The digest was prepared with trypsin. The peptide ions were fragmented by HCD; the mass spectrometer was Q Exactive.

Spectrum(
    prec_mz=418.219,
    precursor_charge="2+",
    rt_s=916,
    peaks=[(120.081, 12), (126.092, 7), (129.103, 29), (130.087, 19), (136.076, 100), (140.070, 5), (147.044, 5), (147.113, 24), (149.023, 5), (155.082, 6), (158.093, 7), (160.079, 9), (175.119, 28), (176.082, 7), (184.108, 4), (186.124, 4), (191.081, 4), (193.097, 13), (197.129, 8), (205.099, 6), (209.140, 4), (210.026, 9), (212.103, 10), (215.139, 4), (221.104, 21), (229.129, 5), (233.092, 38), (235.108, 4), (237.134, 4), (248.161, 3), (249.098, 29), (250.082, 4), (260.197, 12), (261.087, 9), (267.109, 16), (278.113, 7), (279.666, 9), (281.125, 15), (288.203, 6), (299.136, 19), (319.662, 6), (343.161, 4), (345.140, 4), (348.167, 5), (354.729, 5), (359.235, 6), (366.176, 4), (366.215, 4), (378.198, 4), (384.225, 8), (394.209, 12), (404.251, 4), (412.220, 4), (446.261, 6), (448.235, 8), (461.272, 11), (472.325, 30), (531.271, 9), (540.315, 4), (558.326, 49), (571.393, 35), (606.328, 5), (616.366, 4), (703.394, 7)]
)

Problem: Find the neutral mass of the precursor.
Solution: In daltons, 834.423, from (m/z − 1.00728) × 2.

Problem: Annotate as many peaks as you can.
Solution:
* 147.113 = y1
* 260.197 = y2
* 404.251 = y4
* 461.272 = y5
* 558.326 = y6
* 279.666 = y6²⁺
* 278.113 = b2
* 129.103 = y1-H2O
* 130.087 = y1-NH3
* 540.315 = y6-H2O
* 261.087 = b2-NH3
* 212.103 = internal PGG
* 299.136 = internal PGGS
* 412.220 = internal PGGSI
* 136.076 = imm Y

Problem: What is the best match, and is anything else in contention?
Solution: YNPGGSIK
Probability correct: 98%

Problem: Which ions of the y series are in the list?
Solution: y1, y2, y4, y5 and y6.

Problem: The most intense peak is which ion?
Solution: At m/z 136.076 the ion is imm Y, which denotes the immonium ion of tyrosine.

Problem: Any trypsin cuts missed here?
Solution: Missed cleavages: none.

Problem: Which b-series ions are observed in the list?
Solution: b2.